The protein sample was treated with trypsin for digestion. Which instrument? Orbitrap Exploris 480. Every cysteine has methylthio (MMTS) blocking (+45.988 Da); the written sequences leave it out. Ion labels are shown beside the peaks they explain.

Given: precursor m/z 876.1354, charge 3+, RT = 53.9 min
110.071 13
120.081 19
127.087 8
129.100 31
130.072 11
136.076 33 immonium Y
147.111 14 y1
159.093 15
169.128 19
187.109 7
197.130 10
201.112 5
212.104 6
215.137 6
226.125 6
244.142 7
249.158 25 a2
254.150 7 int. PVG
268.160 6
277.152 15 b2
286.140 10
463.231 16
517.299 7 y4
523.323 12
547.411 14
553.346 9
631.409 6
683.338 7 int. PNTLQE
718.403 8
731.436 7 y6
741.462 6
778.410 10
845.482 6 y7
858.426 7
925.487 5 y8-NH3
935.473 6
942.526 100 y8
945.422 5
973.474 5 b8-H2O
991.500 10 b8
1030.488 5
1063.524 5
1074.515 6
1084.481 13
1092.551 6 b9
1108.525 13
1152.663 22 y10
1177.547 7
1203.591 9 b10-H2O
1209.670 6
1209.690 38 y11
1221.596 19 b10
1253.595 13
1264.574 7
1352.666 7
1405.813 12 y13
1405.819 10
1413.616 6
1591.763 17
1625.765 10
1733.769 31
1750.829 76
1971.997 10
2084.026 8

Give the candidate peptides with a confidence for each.
- LYMNNNKLTEPVGPLPNTLQELK [99%]

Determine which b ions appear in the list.
b2, b8, b9 and b10.

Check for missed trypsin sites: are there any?
The missed-cleavage count is 1, with no cut after K7.

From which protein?
Lumican (EOD39_10952, A0A444TWM7, Acipenser ruthenus), residues 510 to 532 (not unique: other genes encoding it, 1).